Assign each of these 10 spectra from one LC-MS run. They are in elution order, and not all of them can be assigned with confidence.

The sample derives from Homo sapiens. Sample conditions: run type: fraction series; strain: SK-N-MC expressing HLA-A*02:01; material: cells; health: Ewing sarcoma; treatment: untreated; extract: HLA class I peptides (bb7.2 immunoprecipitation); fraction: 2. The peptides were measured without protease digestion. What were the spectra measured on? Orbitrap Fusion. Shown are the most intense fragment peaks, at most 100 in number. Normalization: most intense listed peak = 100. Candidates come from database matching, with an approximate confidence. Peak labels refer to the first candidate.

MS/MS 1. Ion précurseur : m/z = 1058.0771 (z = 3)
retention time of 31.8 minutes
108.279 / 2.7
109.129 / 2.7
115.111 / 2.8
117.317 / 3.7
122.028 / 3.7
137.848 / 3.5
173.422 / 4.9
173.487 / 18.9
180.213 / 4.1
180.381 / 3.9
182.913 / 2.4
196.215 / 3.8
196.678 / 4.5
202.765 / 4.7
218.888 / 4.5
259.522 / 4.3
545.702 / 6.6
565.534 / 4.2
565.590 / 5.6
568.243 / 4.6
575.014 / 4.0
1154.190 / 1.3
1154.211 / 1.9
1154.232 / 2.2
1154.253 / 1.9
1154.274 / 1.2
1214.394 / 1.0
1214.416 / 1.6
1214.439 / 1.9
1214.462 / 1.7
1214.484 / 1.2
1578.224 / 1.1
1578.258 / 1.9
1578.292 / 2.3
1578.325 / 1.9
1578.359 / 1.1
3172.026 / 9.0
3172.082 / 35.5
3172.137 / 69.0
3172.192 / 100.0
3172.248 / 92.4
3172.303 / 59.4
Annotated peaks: -
ID: no confident match

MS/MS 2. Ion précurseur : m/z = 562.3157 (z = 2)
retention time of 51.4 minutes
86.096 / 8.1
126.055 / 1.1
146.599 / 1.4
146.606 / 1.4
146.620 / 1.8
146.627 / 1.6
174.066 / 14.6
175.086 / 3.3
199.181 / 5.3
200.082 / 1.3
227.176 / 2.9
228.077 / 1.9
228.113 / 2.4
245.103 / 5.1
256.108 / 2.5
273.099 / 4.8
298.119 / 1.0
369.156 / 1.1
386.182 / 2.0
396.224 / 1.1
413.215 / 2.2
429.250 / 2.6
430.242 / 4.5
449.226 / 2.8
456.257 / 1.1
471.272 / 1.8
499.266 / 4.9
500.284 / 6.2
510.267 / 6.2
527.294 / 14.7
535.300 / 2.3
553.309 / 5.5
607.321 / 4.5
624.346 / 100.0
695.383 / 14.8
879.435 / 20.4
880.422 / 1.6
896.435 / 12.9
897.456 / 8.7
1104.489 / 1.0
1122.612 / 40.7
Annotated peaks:
456.257  y4
527.294  y5 +A
624.346  y6 +P
500.284  b4
510.267  y5-NH3
607.321  y6-NH3
553.309  p-H2O(2+)
86.096  immonium L/I
ID: RTELPASRPP
Chance of being right: 0.40
Could also be: KQPGAAAAPAGGK [0.25]

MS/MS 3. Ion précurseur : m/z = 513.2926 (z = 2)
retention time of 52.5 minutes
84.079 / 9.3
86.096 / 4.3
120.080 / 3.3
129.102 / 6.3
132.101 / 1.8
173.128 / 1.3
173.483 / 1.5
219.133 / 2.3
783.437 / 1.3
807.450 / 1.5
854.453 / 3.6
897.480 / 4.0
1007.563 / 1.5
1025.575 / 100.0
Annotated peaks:
132.101  y1 +L
219.133  y2 +S
783.437  y7
897.480  y8 +N
807.450  b7
1025.575  p
84.079  immonium K-NH3
86.096  immonium L/I
120.080  immonium F
ID: KNFKAFASL
Chance of being right: 0.90
Could also be: nothing close

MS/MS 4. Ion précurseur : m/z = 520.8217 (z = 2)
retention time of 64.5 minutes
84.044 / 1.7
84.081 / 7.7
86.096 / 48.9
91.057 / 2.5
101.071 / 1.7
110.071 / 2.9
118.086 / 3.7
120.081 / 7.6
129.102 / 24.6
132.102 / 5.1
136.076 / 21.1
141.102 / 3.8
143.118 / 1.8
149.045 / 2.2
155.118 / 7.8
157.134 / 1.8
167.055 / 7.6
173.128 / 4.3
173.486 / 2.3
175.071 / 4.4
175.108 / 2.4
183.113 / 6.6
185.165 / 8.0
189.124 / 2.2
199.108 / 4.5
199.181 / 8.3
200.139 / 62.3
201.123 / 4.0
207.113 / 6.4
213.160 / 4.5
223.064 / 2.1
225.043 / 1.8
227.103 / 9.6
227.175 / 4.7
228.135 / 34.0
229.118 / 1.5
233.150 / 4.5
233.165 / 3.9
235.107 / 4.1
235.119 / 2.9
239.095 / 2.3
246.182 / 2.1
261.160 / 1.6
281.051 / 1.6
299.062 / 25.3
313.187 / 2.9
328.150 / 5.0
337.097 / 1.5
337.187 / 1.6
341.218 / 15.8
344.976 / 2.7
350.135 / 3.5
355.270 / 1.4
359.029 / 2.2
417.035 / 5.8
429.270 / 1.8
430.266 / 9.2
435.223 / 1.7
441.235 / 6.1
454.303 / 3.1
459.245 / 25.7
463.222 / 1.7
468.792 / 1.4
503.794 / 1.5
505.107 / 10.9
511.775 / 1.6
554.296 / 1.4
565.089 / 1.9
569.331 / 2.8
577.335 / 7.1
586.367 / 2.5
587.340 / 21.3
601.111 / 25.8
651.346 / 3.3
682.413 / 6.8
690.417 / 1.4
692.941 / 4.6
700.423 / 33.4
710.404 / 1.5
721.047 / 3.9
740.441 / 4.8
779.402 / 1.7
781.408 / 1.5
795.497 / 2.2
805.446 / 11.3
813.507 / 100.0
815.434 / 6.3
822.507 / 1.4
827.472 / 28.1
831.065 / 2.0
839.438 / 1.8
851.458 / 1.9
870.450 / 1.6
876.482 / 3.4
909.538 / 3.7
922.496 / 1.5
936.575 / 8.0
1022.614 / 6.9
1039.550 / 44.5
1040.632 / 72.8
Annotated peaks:
132.102  y1 +L
233.150  y2 +T
459.245  y4 +PE
587.340  y5 +K
700.423  y6 +I
813.507  y7 +L
228.135  b2 +NI
341.218  b3 +L
454.303  b4 +I
909.538  b8
441.235  y4-H2O
569.331  y5-H2O
682.413  y6-H2O
795.497  y7-H2O
200.139  a2
1040.632  p
199.108  int PE-CO
199.181  int IL-CO
227.103  int PE
227.175  int IL
328.150  int PET
355.270  int LIK
84.044  immonium E-H2O
84.081  immonium K-NH3
86.096  immonium L/I
ID: NILIKPETL
Chance of being right: 0.95
Could also be: nothing close

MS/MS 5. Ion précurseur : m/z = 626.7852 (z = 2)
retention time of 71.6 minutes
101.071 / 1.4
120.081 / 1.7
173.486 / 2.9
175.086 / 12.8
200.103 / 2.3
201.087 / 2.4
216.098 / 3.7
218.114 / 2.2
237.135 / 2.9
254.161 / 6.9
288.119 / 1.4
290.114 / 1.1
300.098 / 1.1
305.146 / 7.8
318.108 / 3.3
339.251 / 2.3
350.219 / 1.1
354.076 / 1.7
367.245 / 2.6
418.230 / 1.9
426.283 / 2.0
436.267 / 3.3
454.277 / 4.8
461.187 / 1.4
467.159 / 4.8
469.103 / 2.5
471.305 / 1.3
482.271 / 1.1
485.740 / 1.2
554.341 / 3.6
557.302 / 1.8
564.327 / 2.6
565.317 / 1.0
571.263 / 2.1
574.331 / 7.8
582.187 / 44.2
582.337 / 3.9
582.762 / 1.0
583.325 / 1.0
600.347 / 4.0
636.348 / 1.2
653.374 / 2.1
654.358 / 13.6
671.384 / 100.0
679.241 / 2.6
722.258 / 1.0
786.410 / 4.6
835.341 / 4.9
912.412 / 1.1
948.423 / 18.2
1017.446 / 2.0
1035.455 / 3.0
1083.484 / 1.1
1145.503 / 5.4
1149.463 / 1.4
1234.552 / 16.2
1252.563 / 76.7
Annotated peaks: -
ID: none found

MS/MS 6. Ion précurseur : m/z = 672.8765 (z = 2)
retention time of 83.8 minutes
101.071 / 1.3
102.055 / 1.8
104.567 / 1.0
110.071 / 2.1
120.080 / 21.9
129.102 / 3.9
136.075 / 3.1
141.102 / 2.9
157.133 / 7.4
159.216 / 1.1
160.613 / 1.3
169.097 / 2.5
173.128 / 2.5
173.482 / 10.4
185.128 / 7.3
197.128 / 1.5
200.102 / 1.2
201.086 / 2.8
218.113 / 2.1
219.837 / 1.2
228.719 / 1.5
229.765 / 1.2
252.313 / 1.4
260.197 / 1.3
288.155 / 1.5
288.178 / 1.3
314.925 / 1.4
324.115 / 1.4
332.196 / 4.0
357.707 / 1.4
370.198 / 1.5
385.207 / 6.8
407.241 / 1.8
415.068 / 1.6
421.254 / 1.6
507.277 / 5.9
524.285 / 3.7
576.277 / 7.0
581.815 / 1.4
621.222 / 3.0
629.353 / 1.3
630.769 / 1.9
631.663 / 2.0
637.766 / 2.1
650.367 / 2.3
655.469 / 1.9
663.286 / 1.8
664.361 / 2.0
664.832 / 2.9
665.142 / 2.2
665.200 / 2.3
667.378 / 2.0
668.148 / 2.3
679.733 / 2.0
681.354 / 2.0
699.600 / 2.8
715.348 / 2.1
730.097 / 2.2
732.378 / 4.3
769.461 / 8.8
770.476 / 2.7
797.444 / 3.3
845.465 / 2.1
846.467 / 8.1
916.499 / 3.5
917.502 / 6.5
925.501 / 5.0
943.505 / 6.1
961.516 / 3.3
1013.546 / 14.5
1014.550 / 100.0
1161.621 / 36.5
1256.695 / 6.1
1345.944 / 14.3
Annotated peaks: -
ID: no reliable match

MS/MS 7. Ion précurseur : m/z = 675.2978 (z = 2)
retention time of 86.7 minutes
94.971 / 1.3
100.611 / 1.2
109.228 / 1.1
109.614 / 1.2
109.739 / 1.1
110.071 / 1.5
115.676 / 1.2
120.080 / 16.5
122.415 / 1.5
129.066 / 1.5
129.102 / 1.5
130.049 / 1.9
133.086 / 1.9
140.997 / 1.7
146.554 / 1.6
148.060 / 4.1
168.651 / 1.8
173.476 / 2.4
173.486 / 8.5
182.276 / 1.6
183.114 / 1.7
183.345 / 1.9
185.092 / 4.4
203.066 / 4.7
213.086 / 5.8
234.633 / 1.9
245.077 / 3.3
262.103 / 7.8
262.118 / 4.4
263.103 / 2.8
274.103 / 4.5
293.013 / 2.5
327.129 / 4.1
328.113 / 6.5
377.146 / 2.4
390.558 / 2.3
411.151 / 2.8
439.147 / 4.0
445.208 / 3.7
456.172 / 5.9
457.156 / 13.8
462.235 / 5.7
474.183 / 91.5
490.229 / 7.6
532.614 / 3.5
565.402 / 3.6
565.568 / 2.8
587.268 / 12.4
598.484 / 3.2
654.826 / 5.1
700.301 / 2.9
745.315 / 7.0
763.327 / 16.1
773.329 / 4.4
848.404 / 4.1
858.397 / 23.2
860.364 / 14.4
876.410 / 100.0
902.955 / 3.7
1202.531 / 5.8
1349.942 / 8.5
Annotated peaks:
148.060  y1 +E
262.103  y2 +N
474.183  y4 +PD
587.268  y5 +L
773.329  y7 +DA
860.364  y8 +S
262.118  b3 +GGF
377.146  b4 +D
490.229  b5 +L
763.327  b8 +SDA
876.410  b9 +L
1202.531  b12 +PDN
130.049  y1-H2O
245.077  y2-NH3
456.172  y4-H2O
457.156  y4-NH3
745.315  b8-H2O
858.397  b9-H2O
462.235  a5
185.092  int PD-CO
203.066  int SD
213.086  int PD
263.103  int FD
274.103  int SDA
327.129  int PDN
120.080  immonium F
ID: GGFDLSDALPDNE
Chance of being right: 0.99
Could also be: nothing close

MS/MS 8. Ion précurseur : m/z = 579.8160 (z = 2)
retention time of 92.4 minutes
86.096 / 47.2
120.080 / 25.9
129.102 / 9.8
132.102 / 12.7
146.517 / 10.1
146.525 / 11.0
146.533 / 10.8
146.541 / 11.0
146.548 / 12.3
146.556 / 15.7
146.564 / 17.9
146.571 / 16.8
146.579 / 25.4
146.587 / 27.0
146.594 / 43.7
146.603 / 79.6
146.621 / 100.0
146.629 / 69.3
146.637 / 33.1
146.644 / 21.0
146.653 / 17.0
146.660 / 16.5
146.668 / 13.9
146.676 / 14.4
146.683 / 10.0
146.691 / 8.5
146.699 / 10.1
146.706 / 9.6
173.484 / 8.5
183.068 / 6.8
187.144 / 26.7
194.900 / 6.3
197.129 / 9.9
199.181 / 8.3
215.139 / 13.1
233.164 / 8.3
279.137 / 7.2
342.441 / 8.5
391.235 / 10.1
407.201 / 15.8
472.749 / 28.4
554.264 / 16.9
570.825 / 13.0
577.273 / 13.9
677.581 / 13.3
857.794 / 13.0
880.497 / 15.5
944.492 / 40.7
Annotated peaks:
132.102  y1 +L
279.137  y2 +M(+15.99)
554.264  y4 +FQ
944.492  y8
215.139  b2 +TL
880.497  b8
197.129  b2-H2O
391.235  b4-H2O
187.144  a2
86.096  immonium L/I
120.080  immonium F
ID: TLPPPVFQM(+15.99)L
Chance of being right: 0.95
Could also be: nothing close

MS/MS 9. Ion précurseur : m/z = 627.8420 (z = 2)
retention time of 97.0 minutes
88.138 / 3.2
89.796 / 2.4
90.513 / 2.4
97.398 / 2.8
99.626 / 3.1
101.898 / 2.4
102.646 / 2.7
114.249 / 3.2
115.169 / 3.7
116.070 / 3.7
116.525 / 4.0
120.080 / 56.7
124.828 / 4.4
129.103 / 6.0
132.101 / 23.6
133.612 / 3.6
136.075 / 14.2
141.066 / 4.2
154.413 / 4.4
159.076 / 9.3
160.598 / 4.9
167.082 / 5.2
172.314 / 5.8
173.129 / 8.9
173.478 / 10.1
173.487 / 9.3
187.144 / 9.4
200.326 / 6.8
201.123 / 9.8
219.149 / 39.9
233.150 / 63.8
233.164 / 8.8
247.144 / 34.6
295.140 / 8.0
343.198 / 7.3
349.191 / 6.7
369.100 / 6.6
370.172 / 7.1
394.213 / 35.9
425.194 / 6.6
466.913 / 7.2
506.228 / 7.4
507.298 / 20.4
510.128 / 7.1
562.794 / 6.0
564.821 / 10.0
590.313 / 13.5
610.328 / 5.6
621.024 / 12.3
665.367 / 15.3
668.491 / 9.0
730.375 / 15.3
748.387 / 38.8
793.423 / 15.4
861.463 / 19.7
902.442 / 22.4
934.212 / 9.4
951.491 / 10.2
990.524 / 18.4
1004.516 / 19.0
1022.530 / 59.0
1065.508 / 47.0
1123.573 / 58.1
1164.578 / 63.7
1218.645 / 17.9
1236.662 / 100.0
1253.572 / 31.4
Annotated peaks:
132.101  y1 +L
233.150  y2 +T
590.313  y7
748.387  y9 +GT
861.463  y10 +I
247.144  b2 +FV
394.213  b3 +F
507.298  b4 +I
665.367  b6 +GT
793.423  b8 +GA
951.491  b10 +TG
1022.530  b11 +A
1123.573  b12 +T
343.198  y4-H2O
730.375  y9-H2O
990.524  y11-H2O
1004.516  b11-H2O
219.149  a2
141.066  int GT-H2O
159.076  int GT
120.080  immonium F
ID: FVFIGTGATGATL
Chance of being right: 0.99
Could also be: nothing close

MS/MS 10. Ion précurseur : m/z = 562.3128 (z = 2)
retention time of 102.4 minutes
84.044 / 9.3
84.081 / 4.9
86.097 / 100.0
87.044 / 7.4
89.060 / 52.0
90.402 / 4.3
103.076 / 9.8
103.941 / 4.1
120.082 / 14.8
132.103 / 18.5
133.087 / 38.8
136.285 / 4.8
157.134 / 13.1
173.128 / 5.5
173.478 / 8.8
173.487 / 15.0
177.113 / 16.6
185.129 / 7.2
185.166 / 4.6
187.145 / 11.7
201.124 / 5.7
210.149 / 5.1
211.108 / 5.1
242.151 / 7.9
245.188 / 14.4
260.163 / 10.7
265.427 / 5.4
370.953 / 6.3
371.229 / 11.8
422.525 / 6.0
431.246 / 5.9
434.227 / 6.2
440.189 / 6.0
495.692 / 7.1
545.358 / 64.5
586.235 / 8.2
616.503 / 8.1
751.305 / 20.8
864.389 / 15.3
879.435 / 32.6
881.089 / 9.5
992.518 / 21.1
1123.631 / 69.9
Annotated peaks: -
ID: no reliable match